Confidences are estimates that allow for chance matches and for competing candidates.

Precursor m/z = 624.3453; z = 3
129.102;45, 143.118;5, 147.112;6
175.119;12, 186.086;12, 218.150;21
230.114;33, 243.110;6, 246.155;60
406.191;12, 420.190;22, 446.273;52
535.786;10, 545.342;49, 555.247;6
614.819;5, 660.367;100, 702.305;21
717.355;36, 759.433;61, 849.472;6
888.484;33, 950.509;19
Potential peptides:
- ANGLKKEELEVDVSAIR: very high, 99%
Modifications: none; Elemental formula: C80H139N23O28; Calculated monoisotopic mass: 1870.0160 Da; Cleavages seen: 8 of 16; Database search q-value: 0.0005; Measured neutral mass: 1870.014 Da; Stretches of unproven order: A1-N2, L4-L9, S14-I16
Fragment matches: y6+ (660.367); y7+ (759.433); y4+ (446.273); y5+ (545.342); y8+ (888.484); b2+ (186.086); y1+ (175.119); b3+ (243.110)

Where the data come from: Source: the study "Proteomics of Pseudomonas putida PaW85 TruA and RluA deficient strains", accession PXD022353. The sample analysed here came from Pseudomonas putida KT2440. The sample: strain: PaW85 (KT2440 isogenic); material: whole cells; genotype: wild type; medium: M9 glucose + casamino acids; time: mid-log phase. Cleaved with trypsin. Mass spectrometer used: LTQ Orbitrap XL.